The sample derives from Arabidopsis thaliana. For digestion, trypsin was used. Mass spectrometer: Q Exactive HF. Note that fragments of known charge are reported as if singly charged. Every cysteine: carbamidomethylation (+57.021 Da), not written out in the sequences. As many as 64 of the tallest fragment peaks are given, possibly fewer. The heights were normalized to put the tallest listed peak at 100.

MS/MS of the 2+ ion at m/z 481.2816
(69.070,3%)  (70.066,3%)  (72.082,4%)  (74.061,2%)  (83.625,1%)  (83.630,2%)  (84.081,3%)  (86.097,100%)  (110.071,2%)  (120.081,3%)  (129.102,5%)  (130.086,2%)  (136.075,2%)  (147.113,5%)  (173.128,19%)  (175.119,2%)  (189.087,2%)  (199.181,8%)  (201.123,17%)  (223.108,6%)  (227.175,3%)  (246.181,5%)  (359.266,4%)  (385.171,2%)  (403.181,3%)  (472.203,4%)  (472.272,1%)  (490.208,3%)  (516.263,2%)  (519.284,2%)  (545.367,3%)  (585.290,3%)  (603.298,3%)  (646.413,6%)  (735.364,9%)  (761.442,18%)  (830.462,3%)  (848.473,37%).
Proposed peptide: ISDTSVIVK (99%)
Mass error: -0.5 ppm
Bonds covered: 7 of 8
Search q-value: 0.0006
Measured neutral mass: 960.549 Da
Order not shown by the fragments: S5-V6
Labelled peaks:
- 147.113: y1
- 246.181: y2
- 359.266: y3
- 545.367: y5
- 646.413: y6
- 761.442: y7
- 848.473: y8
- 201.123: b2
- 603.298: b6
- 129.102: y1-H2O
- 130.086: y1-NH3
- 830.462: y8-H2O
- 585.290: b6-H2O
- 173.128: a2
- 472.272: prec-H2O(2+)
- 189.087: internal-TS
- 403.181: internal-DTSV
- 72.082: imm(V)
- 74.061: imm(T)
- 84.081: imm(K-NH3)
- 86.097: imm(L/I)